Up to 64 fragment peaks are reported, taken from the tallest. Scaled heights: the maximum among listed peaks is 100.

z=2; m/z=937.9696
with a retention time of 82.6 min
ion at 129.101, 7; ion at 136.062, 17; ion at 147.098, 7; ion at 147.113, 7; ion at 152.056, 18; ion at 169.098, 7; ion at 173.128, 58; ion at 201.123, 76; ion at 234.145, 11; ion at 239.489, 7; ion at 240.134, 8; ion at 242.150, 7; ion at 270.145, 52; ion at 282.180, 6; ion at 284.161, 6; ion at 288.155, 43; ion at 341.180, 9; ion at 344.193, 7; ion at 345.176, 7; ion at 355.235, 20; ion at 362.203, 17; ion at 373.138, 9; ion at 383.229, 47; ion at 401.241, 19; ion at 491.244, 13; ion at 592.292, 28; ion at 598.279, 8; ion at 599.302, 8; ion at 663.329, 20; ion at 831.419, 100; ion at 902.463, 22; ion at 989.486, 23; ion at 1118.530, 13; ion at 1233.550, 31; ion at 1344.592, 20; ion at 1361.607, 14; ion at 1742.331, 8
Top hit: TVSLIQDESAPAATEQSK
Est. probability: 99%
Other contenders: -
Modified residues: none
Formula: C78H131N21O32
Precursor error: -1.2 ppm
Bonds covered: 15 of 17
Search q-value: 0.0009
From protein: Phosphatidylinositol transfer protein sfh5 (sfh5, Q4WEP0)
Protein positions: 368-385
Order taken from the database: T1-V2, P11-A12
Peak identities:
* 129.101 = y1-H2O
* 147.113 = y1
* 169.098 = internal AP
* 173.128 = a2
* 201.123 = b2
* 234.145 = y2
* 240.134 = internal APA
* 242.150 = internal IQ
* 270.145 = b3-H2O
* 288.155 = b3
* 341.180 = internal PAAT
* 344.193 = y3-H2O
* 345.176 = y3-NH3
* 355.235 = internal LIQ
* 362.203 = y3
* 373.138 = internal QDE
* 383.229 = b4-H2O
* 401.241 = b4
* 491.244 = y4
* 592.292 = y5
* 598.279 = internal PAATEQ
* 663.329 = y6
* 831.419 = y8
* 902.463 = y9
* 989.486 = y10
* 1118.530 = y11
* 1233.550 = y12
* 1344.592 = y13-NH3
* 1361.607 = y13

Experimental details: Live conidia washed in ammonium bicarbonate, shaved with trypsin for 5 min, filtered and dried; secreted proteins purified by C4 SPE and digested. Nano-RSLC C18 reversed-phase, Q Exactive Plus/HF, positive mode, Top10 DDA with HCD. The sample: strain: CEA10; material: resting conidia. The digestion used trypsin.